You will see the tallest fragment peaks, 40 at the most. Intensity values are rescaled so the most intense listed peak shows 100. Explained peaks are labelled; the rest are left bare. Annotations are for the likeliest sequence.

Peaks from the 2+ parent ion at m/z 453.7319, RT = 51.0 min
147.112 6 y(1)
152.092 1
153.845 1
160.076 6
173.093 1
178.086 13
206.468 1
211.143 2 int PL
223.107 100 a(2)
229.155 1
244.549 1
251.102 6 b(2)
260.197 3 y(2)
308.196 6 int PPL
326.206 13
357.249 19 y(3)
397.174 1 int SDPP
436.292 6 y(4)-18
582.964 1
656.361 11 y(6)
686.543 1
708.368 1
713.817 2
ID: SYSDPPLK (fairly confident, 95%)
Modifications: none | Theoretical neutral mass: 905.4494 Da | Error: -0.2 ppm | Explained intensity: 78% | Backbone bonds with an ion: 4 of 7 | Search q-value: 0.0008 | Protein: Heterogeneous nuclear ribonucleoprotein F (HNRNPF, P52597) | Residues: 193-200

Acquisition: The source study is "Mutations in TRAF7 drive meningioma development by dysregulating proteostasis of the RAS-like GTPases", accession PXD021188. Taxon: Homo sapiens. Sample details: material: primary meningeal cells; extract: tryptic digest, total proteome. Cleavage enzyme: trypsin. The instrument in this experiment was Q Exactive HF.